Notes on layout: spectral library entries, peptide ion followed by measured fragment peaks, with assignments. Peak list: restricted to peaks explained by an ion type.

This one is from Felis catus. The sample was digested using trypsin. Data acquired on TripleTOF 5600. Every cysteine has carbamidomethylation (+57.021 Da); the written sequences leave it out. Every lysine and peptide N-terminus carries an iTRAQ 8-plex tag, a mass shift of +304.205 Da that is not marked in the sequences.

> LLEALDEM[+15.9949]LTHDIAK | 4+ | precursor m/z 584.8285
110.071 [31] = immonium H
300.156 [11] = ALD internal
354.140 [13] = THD internal
390.297 [25] = a1
418.290 [100] = b1
451.320 [63] = y1
503.379 [13] = a2
522.349 [42] = y2
531.390 [42] = b2
635.444 [26] = y3
660.416 [45] = b3
731.459 [20] = b4
732.441 [12] = y4-H2O
750.453 [14] = y4
887.533 [11] = y5
988.579 [15] = y6
1428.768 [25] = y10-CH4SO
1492.767 [34] = y10
Posterior probability: 99%

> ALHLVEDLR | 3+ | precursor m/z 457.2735
110.073 [98] = immonium H
112.088 [4] = immonium R-NH3
158.094 [12] = y1-NH3
175.120 [28] = y1
201.124 [10] = VE-CO internal
229.120 [5] = VE internal
245.077 [3] = ED internal
251.150 [9] = LH internal
271.172 [5] = y2-NH3
288.205 [82] = y2
305.211 [8] = intact tag
348.259 [4] = a1
376.249 [100] = b1
386.204 [4] = y3-NH3
403.233 [3] = y3
461.335 [7] = a2
489.332 [55] = b2
532.268 [5] = y4
598.397 [3] = a3
626.394 [11] = b3
631.330 [10] = y5
744.439 [14] = y6
Posterior probability: 99%